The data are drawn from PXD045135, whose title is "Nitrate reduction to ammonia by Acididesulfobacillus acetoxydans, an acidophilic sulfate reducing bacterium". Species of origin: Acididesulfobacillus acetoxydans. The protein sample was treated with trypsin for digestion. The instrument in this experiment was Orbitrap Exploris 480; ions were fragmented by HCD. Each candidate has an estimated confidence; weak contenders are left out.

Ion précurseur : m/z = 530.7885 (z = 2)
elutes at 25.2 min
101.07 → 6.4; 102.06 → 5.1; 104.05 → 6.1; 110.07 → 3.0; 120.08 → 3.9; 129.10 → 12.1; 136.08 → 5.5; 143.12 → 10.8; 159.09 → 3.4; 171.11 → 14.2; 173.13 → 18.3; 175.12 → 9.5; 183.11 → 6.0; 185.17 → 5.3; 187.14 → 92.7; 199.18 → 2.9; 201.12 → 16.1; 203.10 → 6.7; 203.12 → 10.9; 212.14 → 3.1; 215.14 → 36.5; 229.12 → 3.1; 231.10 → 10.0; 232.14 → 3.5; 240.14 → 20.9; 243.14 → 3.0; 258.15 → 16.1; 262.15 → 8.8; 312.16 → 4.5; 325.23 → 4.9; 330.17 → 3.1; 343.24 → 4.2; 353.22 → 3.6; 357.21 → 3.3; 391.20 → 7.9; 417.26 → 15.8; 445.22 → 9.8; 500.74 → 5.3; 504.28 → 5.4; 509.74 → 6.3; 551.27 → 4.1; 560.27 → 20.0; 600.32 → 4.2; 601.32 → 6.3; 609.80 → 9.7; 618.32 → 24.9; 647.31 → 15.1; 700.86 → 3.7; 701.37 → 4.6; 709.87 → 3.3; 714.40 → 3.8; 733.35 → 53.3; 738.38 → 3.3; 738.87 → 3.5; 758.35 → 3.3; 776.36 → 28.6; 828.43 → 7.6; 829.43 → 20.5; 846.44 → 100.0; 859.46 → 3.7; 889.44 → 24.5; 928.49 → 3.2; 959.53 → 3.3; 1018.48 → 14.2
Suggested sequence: TLLDNLESR
Probability: 0.99
Theoretical neutral mass: 1059.5560 Da
Precursor mass error: +6.0 ppm
Intensity explained: 48%
Cleavages seen: 8 of 8
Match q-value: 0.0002
From protein: UPF0182 protein DEACI_2539 (DEACI_2539, A0A8S0W8K1)
Location: 895-903
Observed mass: 1059.562 Da
Residues the ladder does not order: none
Peak labels:
  102.06 E immonium
  175.12 y1
  187.14 a2
  201.12 int. LD-CO
  215.14 b2
  229.12 int. LD
  243.14 int. LE
  262.15 y2
  312.16 int. LES-H2O
  330.17 int. LES
  391.20 y3
  504.28 y4
  618.32 y5
  733.35 y6
  846.44 y7
  959.53 y8
Probably co-isolated: LGSLVTELEDDGKGR (3+), giving b2 171.11, y2 232.14, b3 258.15, y4 417.26, y6 647.31, y7 776.36, y8 889.44, y9 1018.48